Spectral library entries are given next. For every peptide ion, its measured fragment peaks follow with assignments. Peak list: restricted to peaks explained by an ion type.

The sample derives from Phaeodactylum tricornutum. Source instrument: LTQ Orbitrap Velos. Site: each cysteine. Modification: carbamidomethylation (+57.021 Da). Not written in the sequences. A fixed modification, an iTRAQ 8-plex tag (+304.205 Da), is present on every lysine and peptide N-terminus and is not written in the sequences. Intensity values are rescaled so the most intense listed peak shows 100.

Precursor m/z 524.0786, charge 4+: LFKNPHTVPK
    548.3686 [100] = y2
    556.3555 [77] = b4^2+
    451.3166 [25] = y1
    482.9596 [24] = b7^3+
    449.2768 [22] = b6^3+
    519.5766 [18] = precursor-H2O^4+
    110.0711 [18] = imm. H
    274.6883 [18] = y2^2+
    519.8271 [16] = precursor-NH3^4+
    499.3340 [16] = b3^2+
    418.2965 [14] = b1
    604.8830 [14] = b5^2+
    207.1241 [13] = internal-PH-CO
    748.4848 [11] = y4
    434.2697 [10] = y5-H2O^2+
    235.1191 [10] = internal-PH
    647.4381 [8] = y3
    305.2151 [7] = tag ion
    450.2124 [5] = internal-NPHT
    565.3624 [4] = b2
    673.4079 [4] = b6^2+
    516.3154 [4] = b8^3+ 13C
    764.4645 [3] = b8-H2O^2+
    715.4335 [3] = b7-H2O^2+ 13C
    714.9303 [3] = b7-H2O^2+
    515.9803 [3] = b8^3+
Reliability: 99%

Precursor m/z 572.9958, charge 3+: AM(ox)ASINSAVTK
    552.3631 [100] = y2
    651.4316 [43] = y3
    681.3520 [37] = b4
    451.3153 [31] = y1
    794.4357 [29] = b5
    663.3411 [23] = b4-H2O
    1066.5498 [18] = b8
    523.2819 [17] = b2
    594.3184 [17] = b3
    977.4995 [14] = b7-H2O
    722.4701 [13] = y4
    809.5029 [12] = y5
    923.5446 [12] = y6
    376.2498 [11] = b1
    908.4783 [11] = b6
    184.0718 [10] = internal-NS-H2O
    995.5134 [10] = b7
    202.0825 [8] = internal-NS
    776.4271 [7] = b5-H2O
    1049.5219 [6] = b8-NH3
    1048.5387 [5] = b8-H2O
    273.1193 [5] = internal-NSA
    276.6857 [5] = y2^2+
    1002.5522 [5] = b8-CH4SO
    228.1337 [4] = internal-IN
    617.3552 [4] = b4-CH4SO
    766.4395 [4] = a5
    297.1562 [4] = internal-SIN-H2O
    844.4811 [3] = b6-CH4SO
    255.1084 [3] = internal-NSA-H2O
    159.0765 [3] = internal-AS
    173.1285 [3] = internal-SI-CO
    201.1234 [3] = internal-SI
    530.3195 [3] = b3-CH4SO
    315.1673 [3] = internal-SIN
Reliability: 99%